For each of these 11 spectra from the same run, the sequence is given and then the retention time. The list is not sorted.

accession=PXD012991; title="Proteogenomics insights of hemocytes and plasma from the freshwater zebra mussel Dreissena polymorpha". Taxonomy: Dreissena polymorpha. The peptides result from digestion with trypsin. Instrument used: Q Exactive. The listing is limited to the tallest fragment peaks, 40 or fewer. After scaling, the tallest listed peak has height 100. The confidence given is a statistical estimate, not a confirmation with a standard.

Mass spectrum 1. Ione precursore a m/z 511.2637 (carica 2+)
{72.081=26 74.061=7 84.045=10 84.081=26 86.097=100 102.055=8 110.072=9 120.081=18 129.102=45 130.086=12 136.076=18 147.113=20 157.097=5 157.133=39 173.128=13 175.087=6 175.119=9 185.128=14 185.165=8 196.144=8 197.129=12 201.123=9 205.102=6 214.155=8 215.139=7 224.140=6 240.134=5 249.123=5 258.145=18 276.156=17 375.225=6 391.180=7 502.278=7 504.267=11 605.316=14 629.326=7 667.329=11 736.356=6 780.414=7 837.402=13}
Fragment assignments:
| m/z | ion |
|---|---|
| 74.061 | immonium T |
| 84.045 | immonium E-H2O |
| 84.081 | immonium K-NH3 |
| 86.097 | immonium L/I |
| 102.055 | immonium E |
| 129.102 | y(1)-H2O |
| 130.086 | y(1)-NH3 |
| 147.113 | y(1) |
| 157.133 | a(2) |
| 185.128 | b(2) |
| 197.129 | internal LT-H2O |
| 215.139 | internal LT |
| 258.145 | y(2)-H2O |
| 276.156 | y(2) |
| 391.180 | y(3) |
| 504.267 | y(4) |
| 605.316 | y(5) |
| 736.356 | y(6) |
| 837.402 | y(7) |
Proposed sequence: ALTMTLDEK [99%]
RT (min): 45.8

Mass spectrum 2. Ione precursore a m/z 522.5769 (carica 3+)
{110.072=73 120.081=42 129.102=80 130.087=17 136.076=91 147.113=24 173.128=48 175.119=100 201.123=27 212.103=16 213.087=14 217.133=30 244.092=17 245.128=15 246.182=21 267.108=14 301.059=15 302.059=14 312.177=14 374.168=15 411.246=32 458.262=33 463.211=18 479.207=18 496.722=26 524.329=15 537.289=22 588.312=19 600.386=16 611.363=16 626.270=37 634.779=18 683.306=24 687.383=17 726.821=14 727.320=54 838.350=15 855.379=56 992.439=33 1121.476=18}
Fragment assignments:
| m/z | ion |
|---|---|
| 110.072 | immonium H |
| 120.081 | immonium F |
| 136.076 | immonium Y |
| 173.128 | a(2) |
| 175.119 | y(1) |
| 201.123 | b(2) |
| 217.133 | internal PF-CO |
| 245.128 | internal PF |
| 267.108 | internal EH |
| 374.168 | internal PFE |
| 463.211 | y(3) |
| 496.722 | y(7)++ |
| 626.270 | y(4) |
| 634.779 | y(9)++ |
| 683.306 | y(10)++ |
| 726.821 | y(11)++ |
| 727.320 | y(5) |
| 838.350 | y(6)-NH3 |
| 855.379 | y(6) |
| 992.439 | y(7) |
| 1121.476 | y(8) |
Proposed sequence: ISPFEHQTYC(cam)QR [99%]
RT (min): 33.9

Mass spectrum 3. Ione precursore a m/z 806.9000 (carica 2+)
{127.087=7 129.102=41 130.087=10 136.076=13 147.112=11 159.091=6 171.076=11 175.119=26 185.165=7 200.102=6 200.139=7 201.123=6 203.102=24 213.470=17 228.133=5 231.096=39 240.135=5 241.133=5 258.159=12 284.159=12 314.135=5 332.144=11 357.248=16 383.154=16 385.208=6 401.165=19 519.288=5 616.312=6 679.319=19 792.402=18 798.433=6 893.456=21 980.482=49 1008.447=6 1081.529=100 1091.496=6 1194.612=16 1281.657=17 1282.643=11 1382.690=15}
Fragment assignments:
| m/z | ion |
|---|---|
| 175.119 | y(1) |
| 201.123 | internal SI |
| 203.102 | a(2) |
| 231.096 | b(2) |
| 314.135 | b(3)-H2O |
| 332.144 | b(3) |
| 401.165 | b(4)-H2O |
| 519.288 | y(5) |
| 679.319 | y(6) |
| 792.402 | y(7) |
| 893.456 | y(8) |
| 980.482 | y(9) |
| 1081.529 | y(10) |
| 1194.612 | y(11) |
| 1382.690 | y(13) |
Proposed sequence: TETSITSTLC(cam)SGVTR [99%]
RT (min): 50.5

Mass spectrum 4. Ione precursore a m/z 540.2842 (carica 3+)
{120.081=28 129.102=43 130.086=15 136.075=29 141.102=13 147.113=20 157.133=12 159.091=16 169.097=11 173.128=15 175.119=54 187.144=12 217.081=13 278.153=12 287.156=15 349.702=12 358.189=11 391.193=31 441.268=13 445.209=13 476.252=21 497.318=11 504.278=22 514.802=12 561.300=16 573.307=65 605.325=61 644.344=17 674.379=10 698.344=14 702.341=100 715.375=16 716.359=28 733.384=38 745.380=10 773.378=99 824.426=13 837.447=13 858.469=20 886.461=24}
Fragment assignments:
| m/z | ion |
|---|---|
| 175.119 | y(1) |
| 217.081 | internal ES |
| 358.189 | y(6)-H2O++ |
| 391.193 | y(3) |
| 504.278 | y(4) |
| 605.325 | y(5) |
| 702.341 | b(6) |
| 715.375 | y(6)-H2O |
| 716.359 | y(6)-NH3 |
| 733.384 | y(6) |
| 745.380 | a(7) |
| 773.378 | b(7) |
| 858.469 | a(8) |
| 886.461 | b(8) |
Proposed sequence: LRESTDALQTLTDR [99%]
RT (min): 46.6

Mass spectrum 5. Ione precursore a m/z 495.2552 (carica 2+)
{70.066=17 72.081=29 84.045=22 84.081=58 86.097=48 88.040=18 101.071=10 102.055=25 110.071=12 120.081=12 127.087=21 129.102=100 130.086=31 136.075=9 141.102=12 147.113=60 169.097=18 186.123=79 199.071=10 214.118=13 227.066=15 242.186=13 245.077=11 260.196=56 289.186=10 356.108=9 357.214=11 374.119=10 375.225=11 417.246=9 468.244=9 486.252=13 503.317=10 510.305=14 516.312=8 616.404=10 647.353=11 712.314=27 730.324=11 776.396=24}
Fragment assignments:
| m/z | ion |
|---|---|
| 72.081 | immonium V |
| 84.045 | immonium E-H2O |
| 84.081 | immonium K-NH3 |
| 101.071 | immonium Q |
| 102.055 | immonium E |
| 129.102 | y(1)-H2O |
| 130.086 | y(1)-NH3 |
| 147.113 | y(1) |
| 186.123 | a(2) |
| 214.118 | b(2) |
| 289.186 | y(3) |
| 417.246 | y(4) |
| 486.252 | parent-H2O++ |
| 516.312 | y(5) |
| 647.353 | y(6) |
| 776.396 | y(7) |
Proposed sequence: NVEMVQAAK [90%]
RT (min): 26.9

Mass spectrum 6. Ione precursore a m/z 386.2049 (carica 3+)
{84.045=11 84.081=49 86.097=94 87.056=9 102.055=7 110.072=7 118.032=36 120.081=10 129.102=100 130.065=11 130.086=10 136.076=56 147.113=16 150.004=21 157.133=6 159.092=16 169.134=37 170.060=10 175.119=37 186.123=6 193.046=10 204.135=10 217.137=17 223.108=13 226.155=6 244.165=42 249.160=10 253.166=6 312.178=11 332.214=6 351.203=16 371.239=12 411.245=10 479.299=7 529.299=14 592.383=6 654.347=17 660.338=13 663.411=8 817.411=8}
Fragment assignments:
| m/z | ion |
|---|---|
| 84.045 | immonium E-H2O |
| 84.081 | immonium K-NH3 |
| 86.097 | immonium L/I |
| 87.056 | a(1) |
| 102.055 | immonium E |
| 120.081 | immonium F |
| 129.102 | y(1)-H2O |
| 130.086 | y(1)-NH3 |
| 136.076 | immonium Y |
| 147.113 | y(1) |
| 186.123 | y(2)-H2O |
| 204.135 | y(2) |
| 332.214 | y(6)++ |
| 351.203 | y(3) |
| 479.299 | y(4) |
| 592.383 | y(5) |
Proposed sequence: NESYALKFGK [99%]
RT (min): 37.1

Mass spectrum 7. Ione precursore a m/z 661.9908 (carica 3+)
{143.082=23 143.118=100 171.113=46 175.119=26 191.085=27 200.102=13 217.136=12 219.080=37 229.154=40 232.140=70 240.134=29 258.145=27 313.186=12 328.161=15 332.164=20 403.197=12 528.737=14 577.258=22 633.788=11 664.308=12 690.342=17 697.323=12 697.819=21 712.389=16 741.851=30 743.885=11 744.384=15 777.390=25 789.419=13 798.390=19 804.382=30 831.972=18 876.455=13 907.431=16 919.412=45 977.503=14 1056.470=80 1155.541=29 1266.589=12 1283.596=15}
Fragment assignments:
| m/z | ion |
|---|---|
| 143.118 | a(2) |
| 171.113 | b(2) |
| 175.119 | y(1) |
| 191.085 | internal SM-CO |
| 200.102 | internal AQ |
| 219.080 | internal SM |
| 232.140 | y(2) |
| 240.134 | b(3)-H2O |
| 258.145 | b(3) |
| 313.186 | internal LAQ |
| 328.161 | internal AQQ |
| 332.164 | internal SML |
| 528.737 | y(9)++ |
| 577.258 | y(5) |
| 633.788 | y(11)-NH3++ |
| 690.342 | y(6) |
| 697.323 | y(12)-H2O++ |
| 697.819 | y(12)-NH3++ |
| 741.851 | y(13)++ |
| 798.390 | y(14)++ |
| 804.382 | y(7) |
| 907.431 | y(16)++ |
| 919.412 | y(8) |
| 1056.470 | y(9) |
| 1155.541 | y(10) |
| 1283.596 | y(11) |
Proposed sequence: AVSMLAQQVHDNLTEDGR [99%]
Probable co-eluting peptide: VVM(ox)TVLTDC(cam)IR (2+), giving y(5) 664.308, y(6) 777.390, y(7) 876.455, y(8) 977.503
RT (min): 52.7

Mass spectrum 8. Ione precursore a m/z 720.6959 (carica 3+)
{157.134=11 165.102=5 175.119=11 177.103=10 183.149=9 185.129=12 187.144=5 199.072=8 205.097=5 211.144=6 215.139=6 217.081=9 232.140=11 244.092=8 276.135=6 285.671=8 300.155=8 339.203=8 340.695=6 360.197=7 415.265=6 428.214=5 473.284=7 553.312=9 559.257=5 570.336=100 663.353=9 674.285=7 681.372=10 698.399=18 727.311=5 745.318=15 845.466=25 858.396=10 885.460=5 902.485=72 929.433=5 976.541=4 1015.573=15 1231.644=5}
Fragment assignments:
| m/z | ion |
|---|---|
| 157.134 | a(2) |
| 175.119 | y(1) |
| 177.103 | internal GF-CO |
| 183.149 | internal PL-CO |
| 185.129 | b(2) |
| 199.072 | internal SE-H2O |
| 205.097 | internal GF |
| 211.144 | internal PL |
| 217.081 | internal SE |
| 232.140 | y(2) |
| 244.092 | internal DQ |
| 276.135 | internal FQ |
| 285.671 | y(5)++ |
| 300.155 | b(3) |
| 339.203 | internal QPL |
| 360.197 | y(3) |
| 428.214 | b(4) |
| 473.284 | y(4) |
| 553.312 | y(5)-NH3 |
| 559.257 | b(5) |
| 570.336 | y(5) |
| 674.285 | b(6) |
| 681.372 | y(6)-NH3 |
| 698.399 | y(6) |
| 727.311 | b(7)-H2O |
| 745.318 | b(7) |
| 845.466 | y(7) |
| 858.396 | b(8) |
| 885.460 | y(8)-NH3 |
| 902.485 | y(8) |
| 929.433 | b(9) |
| 1015.573 | y(9) |
| 1231.644 | y(11) |
Proposed sequence: ALDQMDALASEIGFQPLQGR [99%]
RT (min): 83.1

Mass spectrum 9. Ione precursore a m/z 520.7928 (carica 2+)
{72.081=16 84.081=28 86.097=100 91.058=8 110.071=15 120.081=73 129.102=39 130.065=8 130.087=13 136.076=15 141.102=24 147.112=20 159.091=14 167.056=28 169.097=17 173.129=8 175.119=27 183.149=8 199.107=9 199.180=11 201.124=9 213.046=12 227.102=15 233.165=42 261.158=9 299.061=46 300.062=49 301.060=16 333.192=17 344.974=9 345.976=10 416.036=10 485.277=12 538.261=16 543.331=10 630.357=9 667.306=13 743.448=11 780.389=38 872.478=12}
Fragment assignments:
| m/z | ion |
|---|---|
| 84.081 | immonium K-NH3 |
| 86.097 | immonium L/I |
| 129.102 | y(1)-H2O |
| 130.087 | y(1)-NH3 |
| 141.102 | a(2) |
| 147.112 | y(1) |
| 159.091 | immonium W |
| 169.097 | b(2) |
| 333.192 | y(2) |
| 485.277 | y(8)++ |
| 543.331 | y(4) |
| 630.357 | y(5) |
| 743.448 | y(6) |
| 872.478 | y(7) |
Proposed sequence: APEISPIWK [99%]
RT (min): 58.7

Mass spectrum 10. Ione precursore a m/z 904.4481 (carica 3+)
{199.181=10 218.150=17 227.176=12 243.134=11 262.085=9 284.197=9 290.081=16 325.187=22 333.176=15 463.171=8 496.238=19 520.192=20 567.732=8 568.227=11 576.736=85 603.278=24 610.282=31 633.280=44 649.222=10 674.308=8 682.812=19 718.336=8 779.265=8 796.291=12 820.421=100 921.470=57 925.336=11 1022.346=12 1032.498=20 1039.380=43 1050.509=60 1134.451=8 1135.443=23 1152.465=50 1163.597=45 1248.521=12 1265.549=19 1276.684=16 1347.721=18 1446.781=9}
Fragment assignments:
| m/z | ion |
|---|---|
| 199.181 | internal LL-CO |
| 218.150 | y(2) |
| 227.176 | internal LL |
| 243.134 | internal LE |
| 262.085 | a(2) |
| 284.197 | internal LVA |
| 290.081 | b(2) |
| 325.187 | internal PIN |
| 333.176 | y(3) |
| 496.238 | y(4) |
| 603.278 | internal PINYD |
| 610.282 | y(5) |
| 649.222 | b(6) |
| 779.265 | b(7)-NH3 |
| 796.291 | b(7) |
| 820.421 | y(7) |
| 921.470 | y(8) |
| 925.336 | b(8) |
| 1022.346 | b(9)-NH3 |
| 1032.498 | y(9)-H2O |
| 1039.380 | b(9) |
| 1050.509 | y(9) |
| 1134.451 | b(10)-H2O |
| 1135.443 | b(10)-NH3 |
| 1152.465 | b(10) |
| 1163.597 | y(10) |
| 1248.521 | b(11)-NH3 |
| 1265.549 | b(11) |
| 1276.684 | y(11) |
| 1347.721 | y(12) |
| 1446.781 | y(13) |
Proposed sequence: C(cam)ETSGNFENLLVALLETPINYDAK [99%]
RT (min): 90.2

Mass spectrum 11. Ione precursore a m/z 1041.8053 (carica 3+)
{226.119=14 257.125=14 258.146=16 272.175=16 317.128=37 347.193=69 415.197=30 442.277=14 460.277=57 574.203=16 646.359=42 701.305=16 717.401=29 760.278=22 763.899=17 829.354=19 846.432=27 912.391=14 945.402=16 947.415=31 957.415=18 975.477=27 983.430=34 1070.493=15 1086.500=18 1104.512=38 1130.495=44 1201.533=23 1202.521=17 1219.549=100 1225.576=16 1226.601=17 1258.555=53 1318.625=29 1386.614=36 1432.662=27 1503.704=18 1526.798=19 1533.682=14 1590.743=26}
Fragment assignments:
| m/z | ion |
|---|---|
| 257.125 | internal QQ |
| 258.146 | y(2)-H2O |
| 317.128 | b(3) |
| 347.193 | y(3) |
| 460.277 | y(4) |
| 646.359 | y(5) |
| 717.401 | y(6) |
| 846.432 | y(7) |
| 912.391 | b(8) |
| 975.477 | y(8) |
| 983.430 | b(9) |
| 1086.500 | y(9)-H2O |
| 1104.512 | y(9) |
| 1130.495 | b(10) |
| 1201.533 | y(10)-H2O |
| 1202.521 | y(10)-NH3 |
| 1219.549 | y(10) |
| 1258.555 | b(11) |
| 1318.625 | y(11) |
| 1386.614 | b(12) |
| 1432.662 | y(12) |
| 1503.704 | y(13) |
| 1533.682 | b(13) |
| 1590.743 | y(14) |
Proposed sequence: GQMLEESHAFQQFSANVDEEEAWIAEK [99%]
RT (min): 77.5